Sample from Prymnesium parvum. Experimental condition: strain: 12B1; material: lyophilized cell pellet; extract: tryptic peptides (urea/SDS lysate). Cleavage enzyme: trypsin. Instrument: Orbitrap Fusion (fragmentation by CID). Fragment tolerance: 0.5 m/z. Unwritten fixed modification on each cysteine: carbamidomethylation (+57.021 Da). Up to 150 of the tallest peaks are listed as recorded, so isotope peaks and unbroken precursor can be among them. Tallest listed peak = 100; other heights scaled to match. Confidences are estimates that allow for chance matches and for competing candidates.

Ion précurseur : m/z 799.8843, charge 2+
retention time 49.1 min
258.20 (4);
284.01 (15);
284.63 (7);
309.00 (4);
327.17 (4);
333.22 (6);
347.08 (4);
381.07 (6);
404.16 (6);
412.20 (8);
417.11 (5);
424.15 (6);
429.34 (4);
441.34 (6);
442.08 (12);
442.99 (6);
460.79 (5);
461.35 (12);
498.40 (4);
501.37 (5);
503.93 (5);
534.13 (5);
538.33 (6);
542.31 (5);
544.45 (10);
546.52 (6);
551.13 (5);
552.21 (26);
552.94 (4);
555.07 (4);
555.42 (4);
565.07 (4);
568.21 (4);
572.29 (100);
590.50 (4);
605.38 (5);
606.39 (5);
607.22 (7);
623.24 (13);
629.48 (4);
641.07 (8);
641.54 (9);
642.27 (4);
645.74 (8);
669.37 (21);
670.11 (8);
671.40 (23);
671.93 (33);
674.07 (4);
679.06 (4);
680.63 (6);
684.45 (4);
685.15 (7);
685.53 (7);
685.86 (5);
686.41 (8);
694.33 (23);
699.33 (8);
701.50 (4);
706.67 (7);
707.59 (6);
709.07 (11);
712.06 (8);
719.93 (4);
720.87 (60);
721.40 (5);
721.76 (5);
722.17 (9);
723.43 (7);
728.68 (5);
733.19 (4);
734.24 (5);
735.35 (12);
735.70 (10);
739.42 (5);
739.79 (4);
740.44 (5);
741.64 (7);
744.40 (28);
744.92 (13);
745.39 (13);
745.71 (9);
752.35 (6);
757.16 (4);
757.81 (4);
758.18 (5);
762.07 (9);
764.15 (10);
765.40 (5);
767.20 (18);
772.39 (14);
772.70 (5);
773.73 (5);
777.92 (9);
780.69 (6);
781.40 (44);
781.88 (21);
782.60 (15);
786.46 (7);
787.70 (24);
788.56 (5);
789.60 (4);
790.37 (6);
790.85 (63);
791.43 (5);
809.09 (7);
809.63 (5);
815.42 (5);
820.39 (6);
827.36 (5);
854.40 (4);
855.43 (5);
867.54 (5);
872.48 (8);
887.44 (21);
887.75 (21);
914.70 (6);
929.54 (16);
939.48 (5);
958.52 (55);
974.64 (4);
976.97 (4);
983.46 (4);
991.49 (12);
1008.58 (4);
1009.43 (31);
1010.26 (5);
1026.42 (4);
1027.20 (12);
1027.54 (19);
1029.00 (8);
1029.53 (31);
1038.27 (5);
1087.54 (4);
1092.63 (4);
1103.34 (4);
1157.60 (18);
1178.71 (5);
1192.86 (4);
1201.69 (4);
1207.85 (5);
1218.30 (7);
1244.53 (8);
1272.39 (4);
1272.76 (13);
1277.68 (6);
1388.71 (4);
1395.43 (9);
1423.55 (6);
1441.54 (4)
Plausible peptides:
#1 GTPADGAAADSIPAAEGK [very high]
Mods: none; Monoisotopic mass: 1597.7584 Da; Backbone bonds with an ion: 11 of 17; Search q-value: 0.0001; Organism: Prymnesium parvum; Measured neutral mass: 1597.754 Da; Order not fixed by the main ion series: G1-T2, P3-A4, G6-A7, P13-A14, E16-K18
Labelled peaks:
- b4, 327.17
- y3, 333.22
- y4, 404.16
- b5-H2O, 424.15
- b5, 442.08
- a7, 542.31
- b7-H2O, 552.21
- y6, 572.29
- b8-H2O, 623.24
- y7, 685.53
- b9-H2O, 694.33
- y16-H2O²⁺, 712.06
- y16²⁺, 720.87
- y8, 772.39
- precursor-H2O²⁺, 790.85
- b10, 827.36
- y9, 887.44
- y10, 958.52
- b12-H2O, 1009.43
- b12-H2O+i, 1010.26
- b12, 1027.54
- y11, 1029.53
- y13, 1157.60
- y14, 1272.76